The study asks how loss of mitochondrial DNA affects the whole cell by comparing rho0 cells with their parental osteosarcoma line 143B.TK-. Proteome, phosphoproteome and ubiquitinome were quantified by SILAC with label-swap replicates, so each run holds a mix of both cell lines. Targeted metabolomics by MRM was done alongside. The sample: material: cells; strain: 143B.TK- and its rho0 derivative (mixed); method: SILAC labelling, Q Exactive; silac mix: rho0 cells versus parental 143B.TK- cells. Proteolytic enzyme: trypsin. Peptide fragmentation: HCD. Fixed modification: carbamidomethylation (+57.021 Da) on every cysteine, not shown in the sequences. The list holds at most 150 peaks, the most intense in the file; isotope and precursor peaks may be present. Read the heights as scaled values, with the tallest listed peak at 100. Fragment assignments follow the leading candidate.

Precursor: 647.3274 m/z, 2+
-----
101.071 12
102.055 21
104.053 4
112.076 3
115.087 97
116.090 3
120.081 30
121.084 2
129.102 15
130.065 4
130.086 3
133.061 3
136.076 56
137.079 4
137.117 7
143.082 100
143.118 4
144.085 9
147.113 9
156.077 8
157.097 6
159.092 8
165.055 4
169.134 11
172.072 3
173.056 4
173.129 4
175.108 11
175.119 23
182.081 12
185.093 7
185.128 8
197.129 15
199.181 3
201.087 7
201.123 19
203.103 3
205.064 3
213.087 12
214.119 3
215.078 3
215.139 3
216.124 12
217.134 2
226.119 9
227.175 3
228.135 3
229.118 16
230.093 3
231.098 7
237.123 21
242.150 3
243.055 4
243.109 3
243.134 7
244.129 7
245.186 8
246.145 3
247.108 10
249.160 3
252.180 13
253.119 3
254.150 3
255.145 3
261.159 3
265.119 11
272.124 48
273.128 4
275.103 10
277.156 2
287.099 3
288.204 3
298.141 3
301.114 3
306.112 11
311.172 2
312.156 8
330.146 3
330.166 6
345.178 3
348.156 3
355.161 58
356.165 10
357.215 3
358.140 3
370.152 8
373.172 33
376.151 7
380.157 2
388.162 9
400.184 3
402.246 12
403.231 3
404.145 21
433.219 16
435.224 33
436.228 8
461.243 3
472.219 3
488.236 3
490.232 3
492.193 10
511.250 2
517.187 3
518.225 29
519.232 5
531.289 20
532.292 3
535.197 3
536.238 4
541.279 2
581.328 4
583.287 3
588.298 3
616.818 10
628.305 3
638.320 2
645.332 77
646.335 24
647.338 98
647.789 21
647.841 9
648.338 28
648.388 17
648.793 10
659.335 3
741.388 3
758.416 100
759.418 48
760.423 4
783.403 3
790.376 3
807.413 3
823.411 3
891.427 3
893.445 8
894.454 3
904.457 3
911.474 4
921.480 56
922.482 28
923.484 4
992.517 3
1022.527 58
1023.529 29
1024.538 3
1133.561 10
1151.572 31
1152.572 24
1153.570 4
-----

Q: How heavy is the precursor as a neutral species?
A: Taking the proton mass 1.00728 off the m/z and then multiplying by 2 gives 1292.640 Da.

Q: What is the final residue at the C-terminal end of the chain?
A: Arginine (R).

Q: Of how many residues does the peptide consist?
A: Its length is 10 residues.

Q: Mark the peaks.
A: 175.119 y1+, 288.204 y2+, 402.246 y3+, 531.289 y4+, 645.332 y5+, 758.416 y6+, 921.480 y7+, 461.243 y7++, 1022.527 y8+, 1151.572 y9+, 143.082 b1+, 272.124 b2+, 373.172 b3+, 536.238 b4+, 628.305 y5-NH3+, 741.388 y6-NH3+, 904.457 y7-NH3+, 1133.561 y9-H2O+, 355.161 b3-H2O+, 518.225 b4-H2O+, 115.087 a1+, 244.129 a2+, 345.178 a3+, 638.320 p-H2O++, 203.103 int(ET-CO), 213.087 int(ET-H2O), 228.135 int(LN), 231.098 int(ET), 237.123 int(TY-CO), 247.108 int(TY-H2O), 249.160 int(YL-CO), 265.119 int(TY), 277.156 int(YL), 102.055 Imm-E, 136.076 Imm-Y, 116.090 a1+ M+1, 137.079 Imm-Y M+1, 144.085 b1+ M+1, 273.128 b2+ M+1, 356.165 b3-H2O+ M+1, 519.232 b4-H2O+ M+1, 532.292 y4+ M+1, 646.335 y5+ M+1, 759.418 y6+ M+1, 760.423 y6+ M+2, 922.482 y7+ M+1, 923.484 y7+ M+2, 1023.529 y8+ M+1, 1024.538 y8+ M+2, 1152.572 y9+ M+1, 1153.570 y9+ M+2

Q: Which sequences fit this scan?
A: (+43.01)-VETYLNENLR
Assignment confidence: very strong, 99%

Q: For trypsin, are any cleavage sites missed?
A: Count: 0.

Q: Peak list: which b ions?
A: b1, b2, b3 and b4.

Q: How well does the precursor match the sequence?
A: The error is +3.2 ppm relative to the theoretical m/z of 647.3253.

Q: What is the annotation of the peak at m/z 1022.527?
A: Peak m/z 1022.527 -> y8+: the last 8 residues (TYLNENLR), charge 1+.